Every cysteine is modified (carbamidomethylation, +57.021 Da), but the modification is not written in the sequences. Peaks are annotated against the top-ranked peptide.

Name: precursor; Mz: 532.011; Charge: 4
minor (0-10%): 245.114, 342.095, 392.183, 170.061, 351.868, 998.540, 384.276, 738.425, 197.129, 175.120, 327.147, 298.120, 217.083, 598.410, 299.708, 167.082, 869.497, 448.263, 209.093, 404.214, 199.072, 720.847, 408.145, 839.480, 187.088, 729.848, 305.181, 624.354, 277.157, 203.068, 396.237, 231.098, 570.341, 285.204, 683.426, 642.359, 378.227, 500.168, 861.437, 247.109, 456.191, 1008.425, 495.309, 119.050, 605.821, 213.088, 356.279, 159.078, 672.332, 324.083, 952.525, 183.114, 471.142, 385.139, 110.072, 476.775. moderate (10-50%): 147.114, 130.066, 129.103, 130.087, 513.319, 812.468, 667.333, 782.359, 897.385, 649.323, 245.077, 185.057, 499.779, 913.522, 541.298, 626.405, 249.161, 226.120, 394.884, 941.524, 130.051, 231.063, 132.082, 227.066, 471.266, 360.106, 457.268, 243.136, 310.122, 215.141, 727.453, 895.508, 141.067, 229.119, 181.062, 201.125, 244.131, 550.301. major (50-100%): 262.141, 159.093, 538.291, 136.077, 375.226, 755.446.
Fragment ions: y1 +K at 147.114, y2 +D at 262.141, y3 +L at 375.226, y4 +Y at 538.291, y5 +E at 667.333, y6 +D at 782.359, y7 +D at 897.385, b2 +RK at 285.204, b3 +V at 384.276, b4 +E at 513.319, b5 +L at 626.405, b6 +E at 755.446, b6++ at 378.227, b7 +W at 941.524, b7++ at 471.266, b8 +G at 998.540, b8++ at 499.779, b9++ +T at 550.301, b11++ +ED at 672.332, b12++ +D at 729.848, y1-H2O at 129.103, y1-NH3 at 130.087, y2-H2O at 244.131, y2-NH3 at 245.114, y5-H2O at 649.323, y8-H2O at 1008.425, b4-H2O at 495.309, b6-NH3 at 738.425, b9-H2O++ at 541.298, b10-H2O++ at 605.821, b12-H2O++ at 720.847, a3 at 356.279, a5 at 598.410, a6 at 727.453, int. GT-H2O at 141.067, int. GT at 159.078, int. VE-CO at 201.125, int. DD-CO at 203.068, int. TE-H2O at 213.088, int. EL-CO at 215.141, int. ED-CO at 217.083, int. ED-H2O at 227.066, int. VE at 229.119, int. DD at 231.063, int. TE at 231.098, int. EL at 243.136, int. ED at 245.077, int. YL-CO at 249.161, int. YL at 277.157, int. EDD-H2O at 342.095, int. EDD at 360.106, int. YLD at 392.183, int. DEY at 408.145, Y immonium at 136.077, W immonium at 159.093
Sequence: RKVELEWGTEDDEYLDK
Confidence in the match: confident
PTMs: none
Molecular formula: C93H141N23O34
Monoisotopic mass: 2124.0011 Da
Intensity explained: 71%
Bond coverage: 15 of 16
Neutral mass: 2124.015 Da
Stretches of unproven order: R1-K2

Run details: Sampled organism(s): Homo sapiens. Cleaved with trypsin. Dissociation method: HCD.